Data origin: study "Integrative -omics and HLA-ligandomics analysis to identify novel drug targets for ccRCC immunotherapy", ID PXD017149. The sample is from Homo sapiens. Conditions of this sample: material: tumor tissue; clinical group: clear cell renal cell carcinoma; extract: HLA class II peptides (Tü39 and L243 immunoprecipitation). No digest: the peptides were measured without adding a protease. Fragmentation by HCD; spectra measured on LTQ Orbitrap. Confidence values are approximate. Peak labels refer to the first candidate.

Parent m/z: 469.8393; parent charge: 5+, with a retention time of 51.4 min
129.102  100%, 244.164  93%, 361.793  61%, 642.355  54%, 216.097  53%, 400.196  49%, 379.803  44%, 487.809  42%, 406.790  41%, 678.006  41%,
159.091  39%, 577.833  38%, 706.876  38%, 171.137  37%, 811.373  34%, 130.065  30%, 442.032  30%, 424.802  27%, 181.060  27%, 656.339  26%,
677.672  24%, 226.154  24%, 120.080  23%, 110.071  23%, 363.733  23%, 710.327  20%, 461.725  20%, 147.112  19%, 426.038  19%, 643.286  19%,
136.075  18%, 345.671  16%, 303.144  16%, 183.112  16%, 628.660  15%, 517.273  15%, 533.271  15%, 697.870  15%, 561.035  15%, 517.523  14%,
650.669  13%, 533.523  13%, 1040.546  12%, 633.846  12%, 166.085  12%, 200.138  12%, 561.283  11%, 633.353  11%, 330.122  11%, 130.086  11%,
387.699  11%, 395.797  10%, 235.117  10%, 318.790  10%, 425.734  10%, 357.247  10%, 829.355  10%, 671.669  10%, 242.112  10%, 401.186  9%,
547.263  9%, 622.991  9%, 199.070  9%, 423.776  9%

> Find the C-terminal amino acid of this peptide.
Lysine, written K.

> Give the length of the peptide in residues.
A total of 19 residues.

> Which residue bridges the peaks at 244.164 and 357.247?
The observed gap, 113.083, agrees with the residue mass of leucine or isoleucine (L/I), 113.084.

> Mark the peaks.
{"y1-H2O": 129.102, "y1-NH3": 130.086, "y1": 147.112, "imm(W)": 159.091, "b2-NH3": 199.070, "b2": 216.097, "y2-H2O": 226.154, "y2": 244.164, "y3": 357.247, "y10^2": 577.833, "y15^3": 628.660, "y11-H2O^2": 633.353, "y11-NH3^2": 633.846, "y11^2": 642.355, "y16^3": 677.672, "y16^3+i": 678.006, "y12-H2O^2": 697.870, "y12^2": 706.876}

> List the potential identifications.
SQVM[Oxidation]REWEEAERQAKNLPK [very strong, 98%]

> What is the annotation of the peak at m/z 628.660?
m/z 628.660 corresponds to y15^3, i.e. the last 15 residues (REWEEAERQAKNLPK), charge 3+.

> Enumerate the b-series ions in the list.
b2.